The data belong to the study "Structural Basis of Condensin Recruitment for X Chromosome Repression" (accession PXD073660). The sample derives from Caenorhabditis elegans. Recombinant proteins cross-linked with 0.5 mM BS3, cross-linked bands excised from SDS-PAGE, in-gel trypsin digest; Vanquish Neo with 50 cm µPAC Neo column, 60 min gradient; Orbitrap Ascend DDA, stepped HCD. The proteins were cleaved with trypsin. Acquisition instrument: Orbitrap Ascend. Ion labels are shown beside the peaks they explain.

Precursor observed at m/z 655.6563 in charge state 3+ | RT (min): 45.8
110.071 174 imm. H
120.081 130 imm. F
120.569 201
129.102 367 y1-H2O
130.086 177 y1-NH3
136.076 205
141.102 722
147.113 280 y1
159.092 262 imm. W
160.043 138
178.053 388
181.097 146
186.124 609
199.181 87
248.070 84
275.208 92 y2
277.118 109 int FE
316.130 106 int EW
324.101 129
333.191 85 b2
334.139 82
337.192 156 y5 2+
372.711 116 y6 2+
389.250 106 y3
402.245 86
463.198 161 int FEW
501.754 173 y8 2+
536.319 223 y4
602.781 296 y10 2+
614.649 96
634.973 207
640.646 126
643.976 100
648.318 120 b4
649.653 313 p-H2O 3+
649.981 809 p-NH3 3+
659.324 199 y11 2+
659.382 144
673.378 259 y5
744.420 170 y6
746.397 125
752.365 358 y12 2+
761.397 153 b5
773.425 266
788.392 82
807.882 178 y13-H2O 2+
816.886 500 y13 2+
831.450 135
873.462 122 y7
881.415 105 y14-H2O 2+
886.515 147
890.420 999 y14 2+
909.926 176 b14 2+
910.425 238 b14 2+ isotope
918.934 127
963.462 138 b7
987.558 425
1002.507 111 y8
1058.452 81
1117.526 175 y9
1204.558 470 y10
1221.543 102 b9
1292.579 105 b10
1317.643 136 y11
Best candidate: K(+57.02)FEWLSDEEAHFNKK
Assignment confidence: leaning, 80%
Alternative assignments: (+57.02)-KFEWLSDEEAHFNKK, doubtful, 10%
The fragments leave the site open.
Protein match: Mitotic chromosome and X-chromosome-associated protein mix-1 (mix-1, Q09591); Position in protein: 952-966; Protein's organism: Caenorhabditis elegans